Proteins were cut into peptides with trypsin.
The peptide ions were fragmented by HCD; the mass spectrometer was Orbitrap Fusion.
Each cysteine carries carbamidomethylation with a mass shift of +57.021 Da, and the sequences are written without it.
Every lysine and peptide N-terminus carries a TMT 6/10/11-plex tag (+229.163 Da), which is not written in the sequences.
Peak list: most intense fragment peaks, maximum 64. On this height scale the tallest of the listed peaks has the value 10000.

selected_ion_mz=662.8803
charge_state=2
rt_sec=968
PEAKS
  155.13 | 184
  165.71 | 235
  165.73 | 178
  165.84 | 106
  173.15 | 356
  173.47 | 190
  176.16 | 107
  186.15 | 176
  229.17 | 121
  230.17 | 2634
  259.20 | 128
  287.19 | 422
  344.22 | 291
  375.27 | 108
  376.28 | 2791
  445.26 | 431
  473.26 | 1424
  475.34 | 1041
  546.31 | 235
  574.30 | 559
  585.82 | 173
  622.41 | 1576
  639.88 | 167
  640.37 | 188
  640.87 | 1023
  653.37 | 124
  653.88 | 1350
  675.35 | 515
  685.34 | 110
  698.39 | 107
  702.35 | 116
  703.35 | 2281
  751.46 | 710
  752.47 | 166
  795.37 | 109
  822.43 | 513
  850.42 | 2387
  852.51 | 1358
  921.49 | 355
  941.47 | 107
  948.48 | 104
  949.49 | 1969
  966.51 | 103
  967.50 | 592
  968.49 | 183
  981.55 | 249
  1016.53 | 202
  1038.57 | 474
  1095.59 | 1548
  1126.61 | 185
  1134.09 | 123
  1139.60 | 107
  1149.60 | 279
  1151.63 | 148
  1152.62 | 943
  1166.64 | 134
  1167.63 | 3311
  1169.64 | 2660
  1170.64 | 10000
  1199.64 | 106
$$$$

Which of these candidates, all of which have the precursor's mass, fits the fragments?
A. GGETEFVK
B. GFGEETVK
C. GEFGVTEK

A - GGETEFVK. Tally of matched b and y ions: 14 for A, 6 for B and 4 for C.

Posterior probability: 0.99
Fragment assignments: y1 at 376.28; intact tag at 230.17; b6 at 850.42; b5 at 703.35; b7 at 949.49; y3 at 622.41; b3 at 473.26; y5 at 852.51; precursor-H2O^2 at 653.88; y2 at 475.34; y4 at 751.46; b4 at 574.30; a5 at 675.35; a6 at 822.43; y7 at 1038.57; a3 at 445.26; b1 at 287.19; a7 at 921.49; b2 at 344.22; y6 at 981.55; a1 at 259.20; b5-H2O at 685.34